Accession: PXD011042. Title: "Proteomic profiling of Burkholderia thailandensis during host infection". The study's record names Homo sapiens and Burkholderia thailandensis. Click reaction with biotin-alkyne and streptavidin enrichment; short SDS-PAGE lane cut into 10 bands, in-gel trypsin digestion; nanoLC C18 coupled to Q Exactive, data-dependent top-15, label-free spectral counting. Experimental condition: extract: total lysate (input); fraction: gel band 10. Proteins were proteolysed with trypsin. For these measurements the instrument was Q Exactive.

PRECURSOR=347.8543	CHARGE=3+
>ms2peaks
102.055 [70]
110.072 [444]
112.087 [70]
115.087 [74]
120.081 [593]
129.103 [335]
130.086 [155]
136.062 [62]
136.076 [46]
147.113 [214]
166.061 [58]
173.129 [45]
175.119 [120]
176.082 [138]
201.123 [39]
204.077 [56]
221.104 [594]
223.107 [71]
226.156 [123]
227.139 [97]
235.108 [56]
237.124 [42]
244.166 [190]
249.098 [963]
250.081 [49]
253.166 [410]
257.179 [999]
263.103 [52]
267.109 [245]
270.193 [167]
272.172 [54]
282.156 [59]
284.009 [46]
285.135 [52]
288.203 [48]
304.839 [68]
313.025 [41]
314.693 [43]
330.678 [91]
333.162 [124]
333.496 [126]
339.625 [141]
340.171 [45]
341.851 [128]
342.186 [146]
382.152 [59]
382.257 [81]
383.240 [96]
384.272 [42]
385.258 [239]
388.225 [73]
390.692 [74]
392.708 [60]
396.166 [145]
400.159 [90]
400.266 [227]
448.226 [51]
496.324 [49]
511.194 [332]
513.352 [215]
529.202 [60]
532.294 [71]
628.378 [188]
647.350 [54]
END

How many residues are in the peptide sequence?
Its length is 8 residues.

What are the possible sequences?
{"EHFDLRPK": "very high"}

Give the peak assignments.
147.11  y1
244.17  y2
400.27  y3
513.35  y4
257.18  y4++
628.38  y5
314.69  y5++
388.23  y6++
304.84  y7+++
267.11  b2
529.20  b4
448.23  b7++
129.10  y1-H2O
130.09  y1-NH3
226.16  y2-H2O
227.14  y2-NH3
382.26  y3-H2O
383.24  y3-NH3
496.32  y4-NH3
249.10  b2-H2O
396.17  b3-H2O
511.19  b4-H2O
390.69  b6-H2O++
102.06  a1
341.85  prec-H2O+++
235.11  internal FD-CO
263.10  internal FD
270.19  internal LR
285.14  internal HF
400.16  internal HFD
110.07  H immonium
112.09  R-NH3 immonium
120.08  F immonium
342.19  prec-H2O+++ isotope